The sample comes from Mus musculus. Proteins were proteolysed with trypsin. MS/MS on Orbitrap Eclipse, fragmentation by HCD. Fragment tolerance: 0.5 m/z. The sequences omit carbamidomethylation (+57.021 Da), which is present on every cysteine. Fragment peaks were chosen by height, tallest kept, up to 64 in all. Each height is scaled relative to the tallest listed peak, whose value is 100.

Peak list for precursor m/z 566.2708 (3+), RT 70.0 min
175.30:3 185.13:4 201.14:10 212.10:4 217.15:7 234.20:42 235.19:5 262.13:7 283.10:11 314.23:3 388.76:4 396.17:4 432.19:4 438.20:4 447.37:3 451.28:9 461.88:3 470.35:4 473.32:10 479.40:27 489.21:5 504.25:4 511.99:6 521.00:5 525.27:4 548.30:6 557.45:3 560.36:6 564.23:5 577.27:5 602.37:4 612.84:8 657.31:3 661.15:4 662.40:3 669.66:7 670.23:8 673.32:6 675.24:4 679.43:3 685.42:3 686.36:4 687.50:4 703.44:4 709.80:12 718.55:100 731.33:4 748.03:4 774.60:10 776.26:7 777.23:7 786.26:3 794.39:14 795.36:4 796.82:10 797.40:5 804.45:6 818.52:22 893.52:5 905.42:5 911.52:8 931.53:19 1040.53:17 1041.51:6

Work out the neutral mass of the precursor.
1695.791 Da, calculated as (m/z − 1.00728) × 3.

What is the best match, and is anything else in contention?
GQSQSGGHGPGGGKKDDK
Assignment confidence: very high

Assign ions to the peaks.
b4++: 201.14
y2: 262.13
b10++: 447.37
y9++: 451.28
b16+++ or y10++: 479.40
b12++: 504.25
y11++: 548.30
b7: 602.37
b16-NH3++ or b16-H2O++: 709.80
b16++: 718.55
y8: 804.45
b10: 893.52